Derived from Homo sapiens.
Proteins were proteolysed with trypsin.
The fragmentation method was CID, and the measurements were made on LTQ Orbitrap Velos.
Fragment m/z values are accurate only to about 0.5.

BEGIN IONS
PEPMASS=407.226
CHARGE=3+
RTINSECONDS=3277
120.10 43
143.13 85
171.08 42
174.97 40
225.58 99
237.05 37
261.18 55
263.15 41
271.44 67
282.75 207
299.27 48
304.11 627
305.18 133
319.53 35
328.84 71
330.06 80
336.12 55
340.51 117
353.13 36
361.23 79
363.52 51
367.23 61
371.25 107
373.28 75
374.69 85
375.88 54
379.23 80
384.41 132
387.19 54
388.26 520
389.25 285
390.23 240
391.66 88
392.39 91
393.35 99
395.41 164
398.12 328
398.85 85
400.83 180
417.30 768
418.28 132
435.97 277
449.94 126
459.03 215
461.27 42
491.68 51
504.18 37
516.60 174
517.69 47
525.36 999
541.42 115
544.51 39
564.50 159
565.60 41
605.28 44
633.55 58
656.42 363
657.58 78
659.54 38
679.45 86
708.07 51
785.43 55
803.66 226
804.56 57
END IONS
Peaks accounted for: 304.11 (y2 +ER) | 417.30 (y3 +L) | 564.50 (y4 +F) | 282.75 (y4(2+)) | 679.45 (y5 +D) | 340.51 (y5(2+)) | 461.27 (y7(2+) +IE) | 525.36 (y8(2+) +K) | 388.26 (y9(3+) +L) | 171.08 (b2 +GL) | 299.27 (b3 +K) | 541.42 (b5 +IE) | 656.42 (b6 +D) | 328.84 (b6(2+)) | 803.66 (b7 +F) | 459.03 (b8(2+) +L) | 395.41 (b4-17) | 785.43 (b7-18) | 393.35 (b7-18(2+)) | 449.94 (b8-18(2+)) | 143.13 (a2) | 384.41 (a4) | 120.10 (Imm-F) | 418.28 (y3 M+1) | 565.60 (y4 M+1) | 657.58 (b6 M+1) | 804.56 (b7 M+1)
Peptide: GLKIEDFLER
ID confidence: 0.99
Also possible: -
PTMs: none
Intensity explained: 62%
Bond coverage: 7 of 9
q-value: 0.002
Protein match: Small ribosomal subunit protein uS4 (RPS9, P46781)
Taxon: Homo sapiens
Measured neutral mass: 1218.656 Da
Order not shown by the fragments: I4-E5, E9-R10